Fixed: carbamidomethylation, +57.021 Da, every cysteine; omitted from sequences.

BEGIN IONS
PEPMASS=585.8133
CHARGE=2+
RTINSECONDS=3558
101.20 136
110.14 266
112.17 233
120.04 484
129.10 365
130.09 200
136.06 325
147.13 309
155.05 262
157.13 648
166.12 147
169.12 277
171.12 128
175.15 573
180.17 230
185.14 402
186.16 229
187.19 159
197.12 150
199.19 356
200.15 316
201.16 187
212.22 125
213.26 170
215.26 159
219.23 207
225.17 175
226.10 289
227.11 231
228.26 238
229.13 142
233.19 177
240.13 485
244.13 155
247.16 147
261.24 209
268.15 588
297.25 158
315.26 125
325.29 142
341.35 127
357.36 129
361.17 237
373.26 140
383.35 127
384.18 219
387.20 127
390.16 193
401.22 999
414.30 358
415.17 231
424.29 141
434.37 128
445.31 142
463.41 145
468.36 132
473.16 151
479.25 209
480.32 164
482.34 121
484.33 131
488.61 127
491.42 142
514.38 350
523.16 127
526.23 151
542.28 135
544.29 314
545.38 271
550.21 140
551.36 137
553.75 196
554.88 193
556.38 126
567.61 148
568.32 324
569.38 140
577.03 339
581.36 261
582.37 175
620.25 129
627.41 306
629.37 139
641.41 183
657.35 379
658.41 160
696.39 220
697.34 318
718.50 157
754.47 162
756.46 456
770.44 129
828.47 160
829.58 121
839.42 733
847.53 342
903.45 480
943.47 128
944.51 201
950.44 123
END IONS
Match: [+26.0157]-LQM[+15.9949]ELIPER
How sure: highly likely, 90%
Next best: none
Modified residues: an acetaldehyde adduct on the N-terminus and oxidation on M3; Theoretical neutral mass: 1169.6114 Da; Error: +0.5 ppm; Explained intensity: 30%; Bond coverage: 6 of 8; Neutral mass: 1169.612 Da
Marked peaks: 175.15 (y1), 401.22 (y3), 514.38 (y4), 627.41 (y5), 756.46 (y6), 903.45 (y7), 268.15 (b2), 544.29 (b4), 657.35 (b5), 770.44 (b6), 157.13 (y1-H2O), 384.18 (y3-NH3), 526.23 (b4-H2O), 112.17 (a1), 240.13 (a2), 387.20 (a3), 577.03 (prec-H2O++), 658.41 (b5 iso1)

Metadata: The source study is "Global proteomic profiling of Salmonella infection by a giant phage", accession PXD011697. Taxon: Salmonella phage SPN3US. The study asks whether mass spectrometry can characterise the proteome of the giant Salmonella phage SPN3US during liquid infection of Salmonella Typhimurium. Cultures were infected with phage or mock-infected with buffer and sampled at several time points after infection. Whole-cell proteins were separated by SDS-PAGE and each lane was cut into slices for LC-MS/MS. Enzyme: trypsin. Tandem mass spectra were obtained on Orbitrap Fusion Lumos. Fragment masses are of low resolution, good to about 0.5 m/z.